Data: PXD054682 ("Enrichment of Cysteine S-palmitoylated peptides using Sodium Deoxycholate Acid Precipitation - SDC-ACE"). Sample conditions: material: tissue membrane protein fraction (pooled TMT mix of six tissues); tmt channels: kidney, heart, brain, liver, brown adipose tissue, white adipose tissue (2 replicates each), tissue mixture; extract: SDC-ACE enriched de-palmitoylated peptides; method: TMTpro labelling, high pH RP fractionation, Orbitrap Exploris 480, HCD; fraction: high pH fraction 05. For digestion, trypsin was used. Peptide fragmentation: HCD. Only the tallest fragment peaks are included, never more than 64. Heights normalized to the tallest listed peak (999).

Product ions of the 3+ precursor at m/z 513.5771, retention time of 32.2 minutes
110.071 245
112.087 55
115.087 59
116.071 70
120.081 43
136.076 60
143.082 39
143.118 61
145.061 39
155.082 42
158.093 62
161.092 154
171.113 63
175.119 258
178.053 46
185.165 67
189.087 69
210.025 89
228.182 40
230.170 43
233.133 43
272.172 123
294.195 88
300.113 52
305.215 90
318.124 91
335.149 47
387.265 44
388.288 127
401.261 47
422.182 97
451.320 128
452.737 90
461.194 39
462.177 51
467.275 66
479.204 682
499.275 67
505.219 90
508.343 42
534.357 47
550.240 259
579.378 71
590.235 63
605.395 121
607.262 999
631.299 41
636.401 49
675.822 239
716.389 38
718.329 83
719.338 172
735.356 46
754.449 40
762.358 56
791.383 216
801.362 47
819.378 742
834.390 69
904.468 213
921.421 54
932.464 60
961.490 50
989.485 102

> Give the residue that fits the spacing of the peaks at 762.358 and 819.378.
Measured gap 57.020 versus residue mass 57.021: a match to glycine (G).

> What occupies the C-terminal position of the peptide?
Arginine, symbol R.

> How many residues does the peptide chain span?
It has 15 residues.

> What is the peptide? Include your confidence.
  TSC(cam)RLSGGLGAGSC(cam)R [99%]

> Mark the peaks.
imm. R-NH3 at 112.087, int. GL-CO at 143.118, int. SG at 145.061, y1-NH3 at 158.093, a2 at 161.092, int. GL at 171.113, y1 at 175.119, b2 at 189.087, y2-NH3 at 318.124, y2 at 335.149, y3 at 422.182, y4-H2O at 461.194, y4-NH3 at 462.177, y4 at 479.204, b4 at 505.219, y5 at 550.240, y6-NH3 at 590.235, y6 at 607.262, y13++ at 675.822, y14++ at 719.338, b7 at 762.358, a8 at 791.383, b8-H2O at 801.362, b8 at 819.378, y9 at 834.390, a9 at 904.468, y10 at 921.421, b9 at 932.464, a10 at 961.490, b10 at 989.485

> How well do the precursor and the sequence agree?
Expected m/z 513.5769; deviation +0.3 ppm.

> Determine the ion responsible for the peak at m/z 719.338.
Identity of m/z 719.338: y14++ - the last 14 residues (SCRLSGGLGAGSCR), charge 2+.

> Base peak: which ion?
Peak m/z 607.262 -> y6: the last 6 residues (GAGSCR), charge 1+.

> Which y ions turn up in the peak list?
y1, y2, y3, y4, y5, y6, y9, y10, y13 and y14.